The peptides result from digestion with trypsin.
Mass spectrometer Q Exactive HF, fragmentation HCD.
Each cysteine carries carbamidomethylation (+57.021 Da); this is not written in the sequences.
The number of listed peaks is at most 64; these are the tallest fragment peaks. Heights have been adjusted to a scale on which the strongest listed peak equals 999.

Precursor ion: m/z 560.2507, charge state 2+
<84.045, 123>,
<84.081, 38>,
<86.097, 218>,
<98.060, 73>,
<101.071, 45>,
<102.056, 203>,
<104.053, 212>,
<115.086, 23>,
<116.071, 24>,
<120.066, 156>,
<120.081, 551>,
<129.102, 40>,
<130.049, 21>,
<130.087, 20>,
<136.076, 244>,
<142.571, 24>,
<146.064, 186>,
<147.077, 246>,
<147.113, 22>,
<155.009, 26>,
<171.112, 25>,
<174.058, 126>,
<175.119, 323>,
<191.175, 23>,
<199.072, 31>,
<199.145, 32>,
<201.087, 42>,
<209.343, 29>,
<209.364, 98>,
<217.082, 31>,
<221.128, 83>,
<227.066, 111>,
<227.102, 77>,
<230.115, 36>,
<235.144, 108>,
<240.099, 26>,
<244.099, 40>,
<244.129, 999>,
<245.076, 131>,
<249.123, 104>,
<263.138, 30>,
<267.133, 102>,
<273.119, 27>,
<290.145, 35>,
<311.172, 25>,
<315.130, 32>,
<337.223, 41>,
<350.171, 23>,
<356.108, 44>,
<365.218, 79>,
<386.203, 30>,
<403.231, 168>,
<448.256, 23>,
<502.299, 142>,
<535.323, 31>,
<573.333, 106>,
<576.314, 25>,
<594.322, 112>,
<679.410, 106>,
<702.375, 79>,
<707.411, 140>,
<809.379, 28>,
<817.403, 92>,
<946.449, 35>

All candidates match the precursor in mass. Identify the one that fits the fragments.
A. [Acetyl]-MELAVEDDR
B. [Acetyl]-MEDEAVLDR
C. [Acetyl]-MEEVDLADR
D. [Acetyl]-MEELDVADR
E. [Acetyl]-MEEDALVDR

The answer is B, [Acetyl]-MEDEAVLDR.

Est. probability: 99%
Peak labels:
- y1, 175.119
- imm(L/I), 86.097
- imm(M), 104.053
- imm(E), 102.056
- a1, 146.064
- y3, 403.231
- y4, 502.299
- b1, 174.058
- imm(E-H2O), 84.045
- y5, 573.333
- y7, 817.403
- y6, 702.375
- y8, 946.449
- y2, 290.145
- y3-NH3, 386.203
- y2-NH3, 273.119